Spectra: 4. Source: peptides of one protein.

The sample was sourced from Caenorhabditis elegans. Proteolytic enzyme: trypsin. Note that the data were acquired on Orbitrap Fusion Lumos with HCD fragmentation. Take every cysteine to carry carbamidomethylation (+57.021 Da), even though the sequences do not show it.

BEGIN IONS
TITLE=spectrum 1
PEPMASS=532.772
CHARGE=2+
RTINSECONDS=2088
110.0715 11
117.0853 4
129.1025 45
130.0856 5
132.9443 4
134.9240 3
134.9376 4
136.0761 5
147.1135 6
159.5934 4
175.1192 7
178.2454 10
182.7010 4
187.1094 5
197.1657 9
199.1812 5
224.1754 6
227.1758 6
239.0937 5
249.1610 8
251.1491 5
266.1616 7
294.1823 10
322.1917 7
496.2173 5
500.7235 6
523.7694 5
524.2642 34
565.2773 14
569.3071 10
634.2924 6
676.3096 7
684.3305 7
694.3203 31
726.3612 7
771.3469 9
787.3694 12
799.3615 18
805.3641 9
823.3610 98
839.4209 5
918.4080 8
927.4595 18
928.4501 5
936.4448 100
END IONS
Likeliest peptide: KLEEENFR
Conf.: 99%
Competing matches: -
Annotated peaks: 175.1192 = y1, 224.1754 = b2-18, 322.1917 = y2, 523.7694 = prec-18^2+, 524.2642 = prec-17^2+, 565.2773 = y4, 676.3096 = y5-18, 694.3203 = y5, 805.3641 = y6-18, 823.3610 = y6, 936.4448 = y7

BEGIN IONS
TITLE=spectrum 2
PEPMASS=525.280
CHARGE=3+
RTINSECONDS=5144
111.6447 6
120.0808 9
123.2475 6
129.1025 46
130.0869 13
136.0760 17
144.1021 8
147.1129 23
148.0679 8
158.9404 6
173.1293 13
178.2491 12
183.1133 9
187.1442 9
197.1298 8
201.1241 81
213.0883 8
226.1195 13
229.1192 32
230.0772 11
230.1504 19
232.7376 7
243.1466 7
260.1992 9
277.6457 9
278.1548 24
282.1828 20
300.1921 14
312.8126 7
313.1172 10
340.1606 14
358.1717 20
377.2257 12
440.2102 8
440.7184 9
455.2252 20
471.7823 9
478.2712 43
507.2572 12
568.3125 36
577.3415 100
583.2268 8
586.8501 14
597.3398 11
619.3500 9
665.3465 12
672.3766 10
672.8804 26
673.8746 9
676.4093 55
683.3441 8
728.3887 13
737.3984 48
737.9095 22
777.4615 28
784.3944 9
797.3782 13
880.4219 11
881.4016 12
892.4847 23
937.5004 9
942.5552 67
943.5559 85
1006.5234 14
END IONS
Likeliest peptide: NKDPLNDTVVTVMK
Conf.: 99%
Competing matches: -
Annotated peaks: 129.1025 = y1-18, 130.0869 = y1-17, 147.1129 = y1, 226.1195 = b2-17, 243.1466 = b2, 278.1548 = y2, 282.1828 = internal TVV-18, 300.1921 = internal TVV, 340.1606 = b3-18, 358.1717 = b3, 377.2257 = y3, 440.7184 = b8-18^2+, 455.2252 = b4, 478.2712 = y4, 568.3125 = b5, 577.3415 = y5, 676.4093 = y6, 777.4615 = y7, 797.3782 = b7, 880.4219 = b8-18, 881.4016 = b8-17, 892.4847 = y8, 1006.5234 = y9

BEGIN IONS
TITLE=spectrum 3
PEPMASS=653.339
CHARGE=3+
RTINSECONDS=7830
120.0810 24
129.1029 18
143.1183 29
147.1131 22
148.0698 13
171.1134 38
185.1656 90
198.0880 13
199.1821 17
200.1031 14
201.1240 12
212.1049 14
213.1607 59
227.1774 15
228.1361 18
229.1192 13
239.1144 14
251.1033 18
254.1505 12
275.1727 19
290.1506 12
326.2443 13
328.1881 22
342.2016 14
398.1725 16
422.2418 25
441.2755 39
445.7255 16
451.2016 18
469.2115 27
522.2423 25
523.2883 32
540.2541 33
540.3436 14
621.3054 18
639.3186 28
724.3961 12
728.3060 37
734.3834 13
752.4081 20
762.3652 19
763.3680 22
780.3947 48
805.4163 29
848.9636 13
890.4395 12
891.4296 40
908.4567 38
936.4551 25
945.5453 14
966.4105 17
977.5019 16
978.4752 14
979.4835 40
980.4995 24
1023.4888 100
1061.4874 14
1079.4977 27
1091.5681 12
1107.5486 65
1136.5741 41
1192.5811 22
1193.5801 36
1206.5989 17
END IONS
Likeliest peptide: VISYFAAVGAAQQETFGAK
Conf.: 99%
Competing matches: -
Annotated peaks: 120.0810 = imm. F, 129.1029 = y1-18, 143.1183 = internal AV-28, 147.1131 = y1, 171.1134 = internal AV, 185.1656 = a2, 200.1031 = internal AQ, 201.1240 = y2-17, 213.1607 = b2, 228.1361 = internal AVG, 251.1033 = internal SY, 275.1727 = y3, 290.1506 = internal FAA, 398.1725 = internal SYF, 422.2418 = y4, 445.7255 = y8-18^2+, 469.2115 = internal SYFA, 523.2883 = y5, 639.3186 = y13^2+, 734.3834 = b7-18, 752.4081 = b7, 763.3680 = y7-17, 780.3947 = y7, 890.4395 = y8-18, 891.4296 = y8-17, 908.4567 = y8, 979.4835 = y9, 1107.5486 = y11, 1206.5989 = y12

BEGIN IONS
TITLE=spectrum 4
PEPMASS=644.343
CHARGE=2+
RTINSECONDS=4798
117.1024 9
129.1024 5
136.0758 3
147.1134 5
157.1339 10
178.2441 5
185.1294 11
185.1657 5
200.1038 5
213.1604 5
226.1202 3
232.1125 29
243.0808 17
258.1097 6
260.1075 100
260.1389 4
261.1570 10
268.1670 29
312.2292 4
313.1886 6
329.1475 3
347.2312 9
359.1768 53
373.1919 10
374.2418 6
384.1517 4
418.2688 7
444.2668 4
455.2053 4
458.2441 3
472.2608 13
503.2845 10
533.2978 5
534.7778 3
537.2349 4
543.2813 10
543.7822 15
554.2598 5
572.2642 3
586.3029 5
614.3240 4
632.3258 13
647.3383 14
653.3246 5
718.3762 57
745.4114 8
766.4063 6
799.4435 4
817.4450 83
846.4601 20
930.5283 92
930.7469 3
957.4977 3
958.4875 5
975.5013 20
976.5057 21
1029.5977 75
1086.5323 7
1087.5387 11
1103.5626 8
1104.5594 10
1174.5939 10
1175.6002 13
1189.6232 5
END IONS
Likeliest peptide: IAQETLEELNK
Conf.: 99%
Competing matches: -
Annotated peaks: 129.1024 = y1-18, 147.1134 = y1, 157.1339 = a2, 185.1294 = b2, 261.1570 = y2, 313.1886 = b3, 374.2418 = y3, 503.2845 = y4, 543.2813 = b5, 632.3258 = y5, 745.4114 = y6, 846.4601 = y7, 957.4977 = y8-18, 975.5013 = y8, 976.5057 = y8 13C, 1086.5323 = y9-17, 1103.5626 = y9, 1104.5594 = y9 13C, 1174.5939 = y10, 1175.6002 = y10 13C
Probable second peptide in the scan: VCVIVANDATVK, charge 2, m/z 644.85; its peaks: 260.1075 = b2, 347.2312 = y3, 359.1768 = b3, 418.2688 = y4, 472.2608 = b4, 533.2978 = y5, 647.3383 = y6, 718.3762 = y7, 817.4450 = y8, 930.5283 = y9, 1029.5977 = y10, 1189.6232 = y11

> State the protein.
Myosin-2 (myo-2, P12845).